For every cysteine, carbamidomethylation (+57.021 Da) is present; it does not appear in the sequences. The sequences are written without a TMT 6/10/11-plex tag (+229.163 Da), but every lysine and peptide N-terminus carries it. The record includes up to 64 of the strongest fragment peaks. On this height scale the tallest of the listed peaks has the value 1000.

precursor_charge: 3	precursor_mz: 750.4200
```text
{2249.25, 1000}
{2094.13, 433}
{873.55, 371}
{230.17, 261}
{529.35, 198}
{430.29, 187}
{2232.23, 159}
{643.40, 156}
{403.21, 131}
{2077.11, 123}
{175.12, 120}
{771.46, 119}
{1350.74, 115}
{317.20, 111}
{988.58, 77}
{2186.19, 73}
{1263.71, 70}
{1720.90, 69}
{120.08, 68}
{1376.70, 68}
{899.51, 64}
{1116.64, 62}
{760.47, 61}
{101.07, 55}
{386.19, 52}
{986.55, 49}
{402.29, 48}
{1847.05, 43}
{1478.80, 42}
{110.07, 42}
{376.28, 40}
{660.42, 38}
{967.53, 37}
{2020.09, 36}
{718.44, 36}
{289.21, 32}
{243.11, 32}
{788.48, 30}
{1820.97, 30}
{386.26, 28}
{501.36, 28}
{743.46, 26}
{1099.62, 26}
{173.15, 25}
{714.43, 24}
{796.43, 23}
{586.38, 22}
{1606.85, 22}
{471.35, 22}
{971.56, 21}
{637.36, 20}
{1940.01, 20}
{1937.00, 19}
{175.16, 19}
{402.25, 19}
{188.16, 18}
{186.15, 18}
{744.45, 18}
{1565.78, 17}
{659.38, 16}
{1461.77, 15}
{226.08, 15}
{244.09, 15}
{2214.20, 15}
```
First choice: SLVNQQSFQDIKPMR
Confidence in the match: 0.99
Mods: only the fixed ones
Molecular formula: C93[13C]8H167N25[15N]2O28S
Explained intensity: 74%
Cleavages seen: 13 of 14
Specificity: one end was not made by the enzyme
Residues the ladder does not order: P13-M14
Annotation:
* 101.07 = imm. Q
* 120.08 = imm. F
* 175.12 = y1
* 230.17 = cleaved tag
* 243.11 = int. NQ
* 244.09 = int. QD
* 289.21 = a1
* 317.20 = b1
* 386.19 = y3-NH3
* 402.29 = a2
* 403.21 = y3
* 430.29 = b2
* 471.35 = int. IK
* 501.36 = a3
* 529.35 = b3
* 586.38 = int. DIK
* 643.40 = b4
* 714.43 = int. QDIK
* 743.46 = a5
* 760.47 = y4
* 771.46 = b5
* 873.55 = y5
* 899.51 = b6
* 971.56 = y6-NH3
* 986.55 = b7
* 988.58 = y6
* 1099.62 = y7-NH3
* 1116.64 = y7
* 1263.71 = y8
* 1350.74 = y9
* 1376.70 = b10
* 1461.77 = y10-NH3
* 1478.80 = y10
* 1606.85 = y11
* 1720.90 = y12
* 1847.05 = b12
* 2249.25 = prec

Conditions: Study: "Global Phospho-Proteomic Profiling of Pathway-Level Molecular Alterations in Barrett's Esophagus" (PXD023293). The sample originates from Homo sapiens. Recorded for this sample: material: esophageal biopsy; multiplexed: Barrett's esophagus, paired adjacent normal and non-Barrett's control biopsies. The enzyme used for digestion was trypsin. Instrument for these spectra: Q Exactive HF-X. The peak lists were processed by MaxQuant, which moves fragments of known charge to their 1+ m/z.